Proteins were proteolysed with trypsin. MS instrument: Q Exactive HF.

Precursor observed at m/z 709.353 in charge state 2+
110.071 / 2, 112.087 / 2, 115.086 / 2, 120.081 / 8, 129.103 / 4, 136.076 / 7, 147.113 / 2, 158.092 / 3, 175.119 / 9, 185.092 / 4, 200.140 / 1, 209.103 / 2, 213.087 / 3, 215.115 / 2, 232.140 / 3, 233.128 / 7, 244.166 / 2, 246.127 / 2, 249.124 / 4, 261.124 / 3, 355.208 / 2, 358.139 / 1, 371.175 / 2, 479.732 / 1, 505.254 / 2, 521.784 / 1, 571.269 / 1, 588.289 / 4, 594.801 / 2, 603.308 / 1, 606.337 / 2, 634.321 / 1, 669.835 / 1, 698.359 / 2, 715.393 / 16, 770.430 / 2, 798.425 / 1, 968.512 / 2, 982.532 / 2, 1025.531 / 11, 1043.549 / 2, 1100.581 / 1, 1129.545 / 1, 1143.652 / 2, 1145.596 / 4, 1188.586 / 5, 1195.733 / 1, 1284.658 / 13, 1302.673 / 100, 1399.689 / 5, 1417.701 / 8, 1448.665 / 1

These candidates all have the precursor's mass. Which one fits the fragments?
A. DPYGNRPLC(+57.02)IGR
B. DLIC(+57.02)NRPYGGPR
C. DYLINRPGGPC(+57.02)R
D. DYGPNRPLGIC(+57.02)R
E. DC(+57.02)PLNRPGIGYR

Candidate A: DPYGNRPLC(+57.02)IGR. Compare the matched b and y ions: 8 for A, 2 for B, 2 for C, 4 for D and 2 for E.

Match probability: 99%
Peak assignments:
175.119  y(1)
232.140  y(2)
505.254  y(4)
715.393  y(6)
521.784  y(9)^2+
603.308  y(10)^2+
1302.673  y(11)
213.087  b(2)
158.092  y(1)-NH3
215.115  y(2)-NH3
698.359  y(6)-NH3
968.512  y(8)-NH3
1025.531  y(9)-NH3
1188.586  y(10)-NH3
594.801  y(10)-NH3^2+
358.139  b(3)-H2O
185.092  a(2)
1417.701  prec
233.128  int(PY-CO)
261.124  int(PY)
371.175  int(PLC(+57.02))
588.289  int(PYGNR)
112.087  Imm-R-NH3
136.076  Imm-Y